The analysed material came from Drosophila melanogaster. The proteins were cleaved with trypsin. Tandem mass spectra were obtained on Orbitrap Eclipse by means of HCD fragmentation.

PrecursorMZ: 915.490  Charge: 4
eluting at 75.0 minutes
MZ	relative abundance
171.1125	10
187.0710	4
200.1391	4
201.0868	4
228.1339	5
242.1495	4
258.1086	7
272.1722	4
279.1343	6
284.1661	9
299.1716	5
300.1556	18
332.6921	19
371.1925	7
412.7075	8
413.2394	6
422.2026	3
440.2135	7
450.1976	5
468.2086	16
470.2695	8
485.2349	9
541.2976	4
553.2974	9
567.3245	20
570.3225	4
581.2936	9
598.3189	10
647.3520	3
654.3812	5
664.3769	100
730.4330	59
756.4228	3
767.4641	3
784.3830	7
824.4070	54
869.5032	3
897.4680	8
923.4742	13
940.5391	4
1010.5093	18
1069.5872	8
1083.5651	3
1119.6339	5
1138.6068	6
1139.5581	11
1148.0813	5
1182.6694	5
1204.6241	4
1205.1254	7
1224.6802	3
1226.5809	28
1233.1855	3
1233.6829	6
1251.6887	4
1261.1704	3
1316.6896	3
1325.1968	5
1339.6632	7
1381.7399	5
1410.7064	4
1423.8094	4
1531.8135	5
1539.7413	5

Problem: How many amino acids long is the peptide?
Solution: The peptide is 34 residues long.

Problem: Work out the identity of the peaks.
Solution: 272.17 (y2) | 470.27 (y4) | 567.32 (y5) | 284.17 (y5++) | 664.38 (y6) | 332.69 (y6++) | 824.41 (y7) | 412.71 (y7++) | 923.47 (y8) | 1010.51 (y9) | 1139.56 (y10) | 1226.58 (y11) | 1339.66 (y12) | 1410.71 (y13) | 1539.74 (y14) | 1083.57 (y20++) | 1148.08 (y21++) | 1204.62 (y22++) | 1261.17 (y23++) | 1381.74 (y25++) | 171.11 (b2) | 300.16 (b3) | 371.19 (b4) | 485.23 (b5) | 598.32 (b6) | 784.38 (b8) | 897.47 (b9) | 1138.61 (b11) | 1251.69 (b12) | 647.35 (y6-NH3) | 468.21 (b5-NH3) | 581.29 (b6-NH3) | 1233.68 (b12-H2O) | 570.32 (a6) | 187.07 (internal GE) | 200.14 (internal AK) | 201.09 (internal EA) | 228.13 (internal NI) | 242.15 (internal IQ) | 258.11 (internal GEA) | 299.17 (internal ANI) | 413.24 (internal IADI) | 1205.13 (y22++ iso1)

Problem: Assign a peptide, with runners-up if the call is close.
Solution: LGEANIADIIQLLEAKEGKIEAISESVC[+57.0215]PPPTPR
ID confidence: secure

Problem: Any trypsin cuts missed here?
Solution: Total missed: 2 (after K16 and K19).